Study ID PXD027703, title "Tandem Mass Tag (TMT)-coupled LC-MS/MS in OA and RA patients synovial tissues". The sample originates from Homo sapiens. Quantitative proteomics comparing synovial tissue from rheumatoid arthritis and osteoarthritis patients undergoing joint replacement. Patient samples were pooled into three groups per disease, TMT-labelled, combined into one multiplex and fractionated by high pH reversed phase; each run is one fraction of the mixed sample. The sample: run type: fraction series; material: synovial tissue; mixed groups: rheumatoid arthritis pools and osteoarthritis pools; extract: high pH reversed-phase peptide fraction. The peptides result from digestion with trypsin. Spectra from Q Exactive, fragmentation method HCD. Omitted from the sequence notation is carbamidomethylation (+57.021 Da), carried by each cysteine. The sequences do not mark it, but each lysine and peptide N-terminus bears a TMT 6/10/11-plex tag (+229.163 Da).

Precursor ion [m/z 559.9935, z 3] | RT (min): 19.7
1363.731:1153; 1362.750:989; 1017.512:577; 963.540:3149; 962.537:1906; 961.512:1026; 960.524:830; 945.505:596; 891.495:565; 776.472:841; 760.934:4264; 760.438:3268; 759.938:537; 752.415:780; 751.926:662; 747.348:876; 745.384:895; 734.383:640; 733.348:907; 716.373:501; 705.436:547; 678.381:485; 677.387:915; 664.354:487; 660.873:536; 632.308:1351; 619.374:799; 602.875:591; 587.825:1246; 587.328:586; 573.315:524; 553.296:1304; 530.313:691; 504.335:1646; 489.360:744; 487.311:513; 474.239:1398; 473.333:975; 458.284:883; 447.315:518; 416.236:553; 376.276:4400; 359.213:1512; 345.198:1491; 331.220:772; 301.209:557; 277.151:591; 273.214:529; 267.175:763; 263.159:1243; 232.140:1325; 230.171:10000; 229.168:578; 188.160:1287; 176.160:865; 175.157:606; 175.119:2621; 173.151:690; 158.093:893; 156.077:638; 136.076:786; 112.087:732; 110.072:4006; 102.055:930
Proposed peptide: EDLKDDQK (99%)
PTMs: only the fixed ones
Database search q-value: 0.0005
Source protein: Complement C5 (C5, P01031)
Taxon: Homo sapiens
Precursor neutral mass: 1676.959 Da
Peak assignments:
1363.731:1153 = ?; 1362.750:989 = ?; 1017.512:577 = ?; 963.540:3149 = ?; 962.537:1906 = ?; 961.512:1026 = ?; 960.524:830 = ?; 945.505:596 = ?; 891.495:565 = ?; 776.472:841 = ?; 760.934:4264 = ?; 760.438:3268 = ?; 759.938:537 = ?; 752.415:780 = ?; 751.926:662 = ?; 747.348:876 = ?; 745.384:895 = ?; 734.383:640 = y4; 733.348:907 = ?; 716.373:501 = y4-H2O; 705.436:547 = ?; 678.381:485 = ?; 677.387:915 = ?; 664.354:487 = ?; 660.873:536 = ?; 632.308:1351 = ?; 619.374:799 = ?; 602.875:591 = y6^2+; 587.825:1246 = b6^2+; 587.328:586 = b3; 573.315:524 = ?; 553.296:1304 = ?; 530.313:691 = b5^2+; 504.335:1646 = y2; 489.360:744 = ?; 487.311:513 = y2-NH3; 474.239:1398 = b2; 473.333:975 = ?; 458.284:883 = ?; 447.315:518 = ?; 416.236:553 = ?; 376.276:4400 = y1; 359.213:1512 = b1; 345.198:1491 = ?; 331.220:772 = a1; 301.209:557 = ?; 277.151:591 = ?; 273.214:529 = ?; 267.175:763 = ?; 263.159:1243 = ?; 232.140:1325 = ?; 230.171:10000 = whole tag; 229.168:578 = ?; 188.160:1287 = ?; 176.160:865 = ?; 175.157:606 = ?; 175.119:2621 = ?; 173.151:690 = ?; 158.093:893 = ?; 156.077:638 = ?; 136.076:786 = ?; 112.087:732 = ?; 110.072:4006 = ?; 102.055:930 = immonium E